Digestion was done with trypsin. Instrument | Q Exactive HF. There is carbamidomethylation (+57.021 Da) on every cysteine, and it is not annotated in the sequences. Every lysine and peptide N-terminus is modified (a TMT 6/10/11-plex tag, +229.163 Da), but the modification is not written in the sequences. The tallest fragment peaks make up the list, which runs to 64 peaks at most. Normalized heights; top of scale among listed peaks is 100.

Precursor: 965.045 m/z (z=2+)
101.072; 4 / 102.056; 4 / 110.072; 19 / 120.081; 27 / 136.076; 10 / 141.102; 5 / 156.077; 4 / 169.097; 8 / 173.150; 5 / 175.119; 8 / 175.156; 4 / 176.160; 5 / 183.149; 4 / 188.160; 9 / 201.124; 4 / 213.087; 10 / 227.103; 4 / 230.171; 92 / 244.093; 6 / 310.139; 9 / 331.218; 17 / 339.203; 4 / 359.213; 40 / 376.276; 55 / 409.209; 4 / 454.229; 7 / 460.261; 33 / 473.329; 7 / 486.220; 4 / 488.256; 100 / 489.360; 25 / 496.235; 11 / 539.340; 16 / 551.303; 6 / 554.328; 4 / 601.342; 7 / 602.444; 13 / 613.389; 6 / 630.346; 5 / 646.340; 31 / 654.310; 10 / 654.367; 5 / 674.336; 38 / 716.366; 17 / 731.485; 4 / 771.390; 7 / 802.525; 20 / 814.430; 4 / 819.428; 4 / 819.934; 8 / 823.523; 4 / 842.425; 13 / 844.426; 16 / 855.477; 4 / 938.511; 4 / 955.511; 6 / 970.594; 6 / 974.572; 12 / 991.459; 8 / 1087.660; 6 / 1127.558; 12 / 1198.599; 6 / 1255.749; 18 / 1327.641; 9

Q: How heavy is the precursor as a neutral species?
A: 1928.075 Da [(m/z − 1.00728) × 2].

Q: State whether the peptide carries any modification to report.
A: Negative.

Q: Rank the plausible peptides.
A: EEWPALGDAEILK, probability 0.99

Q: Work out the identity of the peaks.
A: y1 (376.28) | y2 (489.36) | y3 (602.44) | y4 (731.49) | y5 (802.53) | y7 (974.57) | y8 (1087.66) | y10 (1255.75) | b1 (359.21) | b2 (488.26) | b3 (674.34) | b4 (771.39) | b5 (842.43) | b6 (955.51) | b8 (1127.56) | b9 (1198.60) | b10 (1327.64) | a1 (331.22) | a2 (460.26) | a3 (646.34) | a5 (814.43) | int PA-CO (141.10) | int PA (169.10) | int GDA (244.09) | int PALG (339.20) | int PALGD (454.23) | E immonium (102.06) | tag ion (230.17)

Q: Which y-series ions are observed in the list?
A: y1, y2, y3, y4, y5, y7, y8 and y10.

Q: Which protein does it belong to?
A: Dystrophin (Dmd, P11531), residues 1075 to 1087 (shared; other genes: 1).

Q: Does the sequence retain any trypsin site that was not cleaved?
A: None present.

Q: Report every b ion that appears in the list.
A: b1, b2, b3, b4, b5, b6, b8, b9 and b10.